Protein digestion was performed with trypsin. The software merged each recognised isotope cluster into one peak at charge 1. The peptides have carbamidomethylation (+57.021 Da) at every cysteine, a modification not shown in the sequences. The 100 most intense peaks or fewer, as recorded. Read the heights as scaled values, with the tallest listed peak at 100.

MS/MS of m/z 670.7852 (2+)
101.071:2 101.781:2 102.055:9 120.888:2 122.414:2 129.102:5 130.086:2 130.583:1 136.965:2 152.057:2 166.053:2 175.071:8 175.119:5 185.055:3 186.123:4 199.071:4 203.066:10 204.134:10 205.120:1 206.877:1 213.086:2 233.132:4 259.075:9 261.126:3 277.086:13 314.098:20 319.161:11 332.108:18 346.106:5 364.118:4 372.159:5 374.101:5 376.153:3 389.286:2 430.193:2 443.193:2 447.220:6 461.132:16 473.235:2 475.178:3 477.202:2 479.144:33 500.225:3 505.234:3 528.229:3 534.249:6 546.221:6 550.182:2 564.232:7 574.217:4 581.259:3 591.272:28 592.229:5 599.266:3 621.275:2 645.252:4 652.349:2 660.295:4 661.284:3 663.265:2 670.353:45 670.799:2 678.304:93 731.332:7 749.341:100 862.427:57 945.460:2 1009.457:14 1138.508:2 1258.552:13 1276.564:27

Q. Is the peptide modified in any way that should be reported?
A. Yes, record oxidation on M4.

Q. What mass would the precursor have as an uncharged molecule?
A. The calculation (m/z − 1.00728) × 2 returns 1339.556 Da.

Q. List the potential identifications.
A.
  DSEM(ox)LASGSQDGK (confident, 99%)

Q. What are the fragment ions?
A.
| m/z | ion |
|---|---|
| 101.071 | imm Q |
| 102.055 | imm E |
| 129.102 | y1-H2O |
| 130.086 | y1-NH3 |
| 175.071 | a2 |
| 185.055 | b2-H2O |
| 186.123 | y2-H2O |
| 203.066 | b2 |
| 204.134 | y2 |
| 233.132 | internal M(ox)L-CO |
| 259.075 | internal EM(ox)-H2O |
| 261.126 | internal M(ox)L |
| 277.086 | internal EM(ox) |
| 314.098 | b3-H2O |
| 319.161 | y3 |
| 332.108 | b3 |
| 346.106 | internal SEM(ox)-H2O |
| 364.118 | internal SEM(ox) |
| 430.193 | y4-NH3 |
| 447.220 | y4 |
| 461.132 | b4-H2O |
| 473.235 | y10-CH4SO²⁺ |
| 477.202 | internal SEM(ox)L |
| 479.144 | b4 |
| 505.234 | y10²⁺ |
| 528.229 | b5-CH4SO |
| 534.249 | y5 |
| 564.232 | a5 |
| 574.217 | b5-H2O |
| 591.272 | y6 |
| 592.229 | b5 |
| 599.266 | b6-CH4SO |
| 645.252 | b6-H2O |
| 660.295 | y7-H2O |
| 661.284 | y7-NH3 |
| 663.265 | b6 |
| 678.304 | y7 |
| 731.332 | y8-H2O |
| 749.341 | y8 |
| 862.427 | y9 |
| 945.460 | y10-CH4SO |
| 1009.457 | y10 |
| 1138.508 | y11 |